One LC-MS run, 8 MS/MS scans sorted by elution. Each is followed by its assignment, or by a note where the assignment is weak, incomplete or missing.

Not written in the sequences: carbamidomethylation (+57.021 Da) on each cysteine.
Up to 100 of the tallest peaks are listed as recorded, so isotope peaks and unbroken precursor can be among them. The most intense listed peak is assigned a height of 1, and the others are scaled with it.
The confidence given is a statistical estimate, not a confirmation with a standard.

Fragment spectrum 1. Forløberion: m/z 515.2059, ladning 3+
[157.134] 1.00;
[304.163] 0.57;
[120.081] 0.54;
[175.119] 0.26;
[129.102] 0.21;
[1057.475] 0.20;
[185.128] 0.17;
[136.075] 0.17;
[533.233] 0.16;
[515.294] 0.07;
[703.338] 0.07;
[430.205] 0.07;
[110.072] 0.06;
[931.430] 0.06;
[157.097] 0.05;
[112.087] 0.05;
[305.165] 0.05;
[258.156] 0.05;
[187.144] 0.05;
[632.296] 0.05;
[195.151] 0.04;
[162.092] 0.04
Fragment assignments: nothing assigned
First choice: none found
Measured neutral mass: 1542.596 Da

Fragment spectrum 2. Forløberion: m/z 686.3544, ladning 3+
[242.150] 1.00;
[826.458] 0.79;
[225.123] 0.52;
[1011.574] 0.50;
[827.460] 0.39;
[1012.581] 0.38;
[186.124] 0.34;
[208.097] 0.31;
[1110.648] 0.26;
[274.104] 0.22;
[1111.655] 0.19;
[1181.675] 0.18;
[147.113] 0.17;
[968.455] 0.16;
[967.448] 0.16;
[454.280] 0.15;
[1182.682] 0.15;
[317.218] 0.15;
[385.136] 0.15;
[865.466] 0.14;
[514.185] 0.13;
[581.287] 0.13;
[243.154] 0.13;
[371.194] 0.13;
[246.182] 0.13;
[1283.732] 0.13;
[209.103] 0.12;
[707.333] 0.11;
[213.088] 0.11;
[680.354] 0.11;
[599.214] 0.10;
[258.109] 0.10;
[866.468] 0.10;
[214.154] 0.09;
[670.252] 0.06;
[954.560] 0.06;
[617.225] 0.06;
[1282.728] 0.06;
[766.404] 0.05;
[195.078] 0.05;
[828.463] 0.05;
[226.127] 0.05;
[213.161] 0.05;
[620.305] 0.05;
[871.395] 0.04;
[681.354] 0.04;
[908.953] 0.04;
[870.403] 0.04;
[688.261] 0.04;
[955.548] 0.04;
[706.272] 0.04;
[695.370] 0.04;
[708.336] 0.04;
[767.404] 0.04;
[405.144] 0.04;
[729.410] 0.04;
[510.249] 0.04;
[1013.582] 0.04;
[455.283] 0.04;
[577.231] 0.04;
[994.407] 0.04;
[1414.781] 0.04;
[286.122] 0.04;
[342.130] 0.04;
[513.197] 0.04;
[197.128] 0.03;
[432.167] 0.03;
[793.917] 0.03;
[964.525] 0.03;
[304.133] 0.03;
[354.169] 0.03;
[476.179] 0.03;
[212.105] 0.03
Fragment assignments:
- 147.113: y1 +K
- 246.182: y2 +V
- 317.218: y3 +A
- 454.280: y4 +H
- 729.410: y6 +FQ
- 826.458: y7 +P
- 954.560: y8 +K
- 1011.574: y9 +G
- 1110.648: y10 +V
- 1181.675: y11 +A
- 1282.728: y12 +T
- 242.150: b2 +LQ
- 371.194: b3 +E
- 225.123: b2-NH3
- 354.169: b3-NH3
- 214.154: a2
- 680.354: p-H2O^3
- 186.124: int GK
- 209.103: int HA
- 258.109: int QE
- 274.104: int TGD
- 286.122: int MTA-H2O
- 304.133: int MTA
- 405.144: int TGDM
- 510.249: int PFQH
- 581.287: int PFQHA
- 226.127: b2-NH3+i
- 243.154: b2+i
- 455.283: y4+i
- 827.460: y7+i
- 828.463: y7+2i
- 1012.581: y9+i
- 1013.582: y9+2i
- 1111.655: y10+i
- 1182.682: y11+i
First choice: LQETGDMTAVGKPFQHAVK
Confidence in the match: firm
Elemental formula: C90H145N25O28S
Calculated mass: 2056.0412 Da
Precursor error: +0.1 ppm
Cleavages seen: 13 of 18
Source protein: Valine--tRNA ligase (valS, A0A4Y4B7A4)
Residues: 381-399
Measured neutral mass: 2056.041 Da
Likely co-fragmented peptide: YMHHYNFPPYSTGETGR (3+, m/z 686.30): y6 620.305, y7 707.333, y8 870.403, y9 967.448

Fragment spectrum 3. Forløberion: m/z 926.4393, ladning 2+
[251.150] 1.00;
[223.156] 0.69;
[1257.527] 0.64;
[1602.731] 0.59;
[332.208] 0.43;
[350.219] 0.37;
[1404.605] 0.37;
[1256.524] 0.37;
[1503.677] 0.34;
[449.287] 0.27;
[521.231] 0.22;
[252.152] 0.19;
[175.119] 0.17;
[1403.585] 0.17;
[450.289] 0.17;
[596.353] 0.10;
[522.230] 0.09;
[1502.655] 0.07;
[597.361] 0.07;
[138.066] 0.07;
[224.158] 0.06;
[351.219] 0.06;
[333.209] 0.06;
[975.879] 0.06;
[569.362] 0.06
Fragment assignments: nothing assigned
First choice: none found
Measured neutral mass: 1850.864 Da

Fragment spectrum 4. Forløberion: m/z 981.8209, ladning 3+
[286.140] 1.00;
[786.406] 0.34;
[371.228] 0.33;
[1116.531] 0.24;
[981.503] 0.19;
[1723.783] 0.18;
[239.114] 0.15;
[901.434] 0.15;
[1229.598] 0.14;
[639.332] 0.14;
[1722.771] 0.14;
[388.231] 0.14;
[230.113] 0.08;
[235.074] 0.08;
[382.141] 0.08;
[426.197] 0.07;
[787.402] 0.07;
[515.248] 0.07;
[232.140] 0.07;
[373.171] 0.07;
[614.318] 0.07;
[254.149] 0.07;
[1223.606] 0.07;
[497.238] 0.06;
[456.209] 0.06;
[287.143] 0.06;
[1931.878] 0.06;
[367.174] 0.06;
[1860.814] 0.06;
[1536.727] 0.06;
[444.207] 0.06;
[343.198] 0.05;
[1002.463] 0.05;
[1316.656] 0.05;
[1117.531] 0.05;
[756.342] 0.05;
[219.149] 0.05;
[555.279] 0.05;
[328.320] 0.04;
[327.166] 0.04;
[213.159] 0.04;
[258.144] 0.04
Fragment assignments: nothing assigned
First choice: unidentified
Measured neutral mass: 2942.441 Da
Seems to contain ions of: IGDISAAVATIAHGEGYSINTDFGGHGVGR (3+, m/z 981.49): y2 232.140, b3 286.140, y4 388.231, y7 639.332, y12 1229.598, y15 1536.727

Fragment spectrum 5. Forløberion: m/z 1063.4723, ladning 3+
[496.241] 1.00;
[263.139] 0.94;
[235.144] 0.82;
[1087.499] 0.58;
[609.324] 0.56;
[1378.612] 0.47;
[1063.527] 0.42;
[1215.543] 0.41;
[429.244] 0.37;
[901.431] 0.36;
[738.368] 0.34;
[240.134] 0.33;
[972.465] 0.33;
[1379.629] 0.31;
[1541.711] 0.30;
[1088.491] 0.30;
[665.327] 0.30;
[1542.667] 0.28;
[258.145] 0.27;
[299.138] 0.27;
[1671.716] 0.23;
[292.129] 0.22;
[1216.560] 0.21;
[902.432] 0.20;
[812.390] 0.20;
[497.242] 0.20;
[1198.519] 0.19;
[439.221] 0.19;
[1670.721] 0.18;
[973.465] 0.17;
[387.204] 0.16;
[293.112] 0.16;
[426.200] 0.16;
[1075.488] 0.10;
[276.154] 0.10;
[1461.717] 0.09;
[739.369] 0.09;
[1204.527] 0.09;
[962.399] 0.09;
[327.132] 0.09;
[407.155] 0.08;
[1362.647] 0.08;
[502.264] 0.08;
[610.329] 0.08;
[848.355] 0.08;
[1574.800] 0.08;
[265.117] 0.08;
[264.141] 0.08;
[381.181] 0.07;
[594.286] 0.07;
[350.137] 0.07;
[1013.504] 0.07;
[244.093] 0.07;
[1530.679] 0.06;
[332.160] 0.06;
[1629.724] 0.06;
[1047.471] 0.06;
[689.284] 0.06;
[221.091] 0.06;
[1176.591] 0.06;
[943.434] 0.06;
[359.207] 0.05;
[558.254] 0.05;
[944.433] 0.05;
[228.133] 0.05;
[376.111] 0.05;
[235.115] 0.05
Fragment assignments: nothing assigned
First choice: unidentified
Measured neutral mass: 3187.395 Da
Seems to contain ions of: AMMAFLVDAYVEEQVPNAK (2+, m/z 1063.52): y4 429.244, y10 1176.591, y12 1362.647, y13 1461.717, y14 1574.800

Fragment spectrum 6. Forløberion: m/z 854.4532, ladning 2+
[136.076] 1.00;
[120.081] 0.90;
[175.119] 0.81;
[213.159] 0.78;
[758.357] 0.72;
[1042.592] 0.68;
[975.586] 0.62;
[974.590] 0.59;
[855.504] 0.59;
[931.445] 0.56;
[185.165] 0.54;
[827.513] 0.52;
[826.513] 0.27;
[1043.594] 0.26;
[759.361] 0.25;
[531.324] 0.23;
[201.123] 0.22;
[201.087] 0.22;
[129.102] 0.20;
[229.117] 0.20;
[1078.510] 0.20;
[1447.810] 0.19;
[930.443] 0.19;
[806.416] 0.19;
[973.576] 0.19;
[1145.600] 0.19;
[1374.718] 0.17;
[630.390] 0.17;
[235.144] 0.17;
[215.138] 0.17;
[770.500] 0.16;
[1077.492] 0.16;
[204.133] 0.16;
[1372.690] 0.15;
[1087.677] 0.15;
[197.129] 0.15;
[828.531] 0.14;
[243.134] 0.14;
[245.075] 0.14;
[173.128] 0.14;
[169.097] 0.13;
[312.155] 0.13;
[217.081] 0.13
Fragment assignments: nothing assigned
First choice: no reliable match
Measured neutral mass: 1706.892 Da

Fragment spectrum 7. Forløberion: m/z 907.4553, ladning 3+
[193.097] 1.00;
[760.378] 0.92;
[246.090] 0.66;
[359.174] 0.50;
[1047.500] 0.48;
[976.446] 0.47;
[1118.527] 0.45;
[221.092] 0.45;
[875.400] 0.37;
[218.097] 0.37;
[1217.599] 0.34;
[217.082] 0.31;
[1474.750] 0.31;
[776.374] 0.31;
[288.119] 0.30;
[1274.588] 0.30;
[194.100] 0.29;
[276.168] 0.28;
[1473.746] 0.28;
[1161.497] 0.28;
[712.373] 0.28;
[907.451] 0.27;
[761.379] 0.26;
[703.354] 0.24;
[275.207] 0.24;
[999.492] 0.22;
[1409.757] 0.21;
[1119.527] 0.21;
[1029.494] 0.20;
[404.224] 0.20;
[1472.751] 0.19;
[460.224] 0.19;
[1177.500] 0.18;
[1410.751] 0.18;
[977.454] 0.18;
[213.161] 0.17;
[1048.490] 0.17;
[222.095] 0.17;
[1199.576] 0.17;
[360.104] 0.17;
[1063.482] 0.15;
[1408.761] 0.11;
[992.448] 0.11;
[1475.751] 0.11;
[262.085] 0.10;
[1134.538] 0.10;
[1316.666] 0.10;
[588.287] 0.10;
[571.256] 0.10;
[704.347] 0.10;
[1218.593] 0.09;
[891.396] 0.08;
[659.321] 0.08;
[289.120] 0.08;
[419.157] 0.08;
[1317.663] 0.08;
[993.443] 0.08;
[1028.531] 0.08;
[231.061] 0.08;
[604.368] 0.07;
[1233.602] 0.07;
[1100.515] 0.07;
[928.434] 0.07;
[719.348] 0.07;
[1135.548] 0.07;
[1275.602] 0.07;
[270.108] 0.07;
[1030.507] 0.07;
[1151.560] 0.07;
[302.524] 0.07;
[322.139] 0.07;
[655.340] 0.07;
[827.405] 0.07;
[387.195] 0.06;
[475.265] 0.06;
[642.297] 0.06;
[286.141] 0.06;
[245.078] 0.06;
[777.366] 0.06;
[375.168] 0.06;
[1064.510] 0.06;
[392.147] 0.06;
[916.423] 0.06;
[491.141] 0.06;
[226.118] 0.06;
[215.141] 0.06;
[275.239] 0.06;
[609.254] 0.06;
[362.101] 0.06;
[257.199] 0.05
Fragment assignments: nothing assigned
First choice: unidentified
Measured neutral mass: 2719.344 Da
Seems to contain ions of: NMITGAAQM(ox)DGAILVVAATDGPMAQTR (3+, m/z 907.12): b2 246.090, y2 276.168, b3 359.174, y3 404.224, b4 460.224, y4 475.265, b7 659.321, y6 703.354, y7 760.378, y8 875.400, y9 976.446, y11 1118.527, b12 1177.500, y12 1217.599, y13 1316.666

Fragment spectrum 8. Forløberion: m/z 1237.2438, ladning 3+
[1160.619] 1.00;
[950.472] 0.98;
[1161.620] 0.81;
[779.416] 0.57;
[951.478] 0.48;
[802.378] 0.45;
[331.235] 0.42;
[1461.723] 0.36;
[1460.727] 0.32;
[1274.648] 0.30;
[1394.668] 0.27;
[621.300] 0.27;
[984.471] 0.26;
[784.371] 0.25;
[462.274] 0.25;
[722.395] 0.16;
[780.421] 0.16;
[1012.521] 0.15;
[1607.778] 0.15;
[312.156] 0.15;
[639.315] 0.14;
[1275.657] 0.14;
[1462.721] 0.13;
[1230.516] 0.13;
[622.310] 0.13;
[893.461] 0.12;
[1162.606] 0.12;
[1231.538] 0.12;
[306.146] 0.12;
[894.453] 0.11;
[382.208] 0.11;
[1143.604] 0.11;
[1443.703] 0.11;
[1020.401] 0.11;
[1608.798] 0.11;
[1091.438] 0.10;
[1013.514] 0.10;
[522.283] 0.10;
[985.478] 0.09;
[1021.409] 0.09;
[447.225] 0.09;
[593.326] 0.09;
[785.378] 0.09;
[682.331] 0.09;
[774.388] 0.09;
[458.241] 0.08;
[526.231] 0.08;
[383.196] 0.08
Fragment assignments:
- 331.235: y3 +LAK
- 462.274: y4 +M
- 722.395: y6 +PY
- 779.416: y7 +G
- 893.461: y8 +N
- 447.225: y8^2
- 950.472: y9 +G
- 1160.619: y11 +PI
- 1274.648: y12 +N
- 1460.727: y14 +GE
- 1607.778: y15 +F
- 639.315: b6
- 802.378: b7 +Y
- 1012.521: b9 +PL
- 1143.604: y11-NH3
- 1443.703: y14-NH3
- 621.300: b6-H2O
- 784.371: b7-H2O
- 774.388: a7
- 306.146: int SAF
- 312.156: int PDV
- 382.208: int NPIG
- 383.196: int PDVA
- 593.326: int PLPDVA
- 780.421: y7+i
- 785.378: b7-H2O+i
- 951.478: y9+i
- 1161.620: y11+i
- 1275.657: y12+i
- 1461.723: y14+i
- 1462.721: y14+2i
First choice: LGYSAFYPLPDVAFEDMDAFGENPIGNGPYMLAK
Confidence in the match: good
Elemental formula: C172H245N37O51S2
Calculated mass: 3708.7157 Da
Precursor error: -1.6 ppm
Cleavages seen: 13 of 33
Source protein: ABC transporter substrate-binding protein (MLI01_17770, A0A4Y4B843)
Residues: 182-215
Measured neutral mass: 3708.710 Da

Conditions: The sample was prepared from Microbacterium sp. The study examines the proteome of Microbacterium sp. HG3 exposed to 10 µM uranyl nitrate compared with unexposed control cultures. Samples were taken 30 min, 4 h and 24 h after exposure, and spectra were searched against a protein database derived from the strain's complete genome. Sample details: strain: HG3. Proteolysis: trypsin. Mass spectrometer used: Q Exactive HF.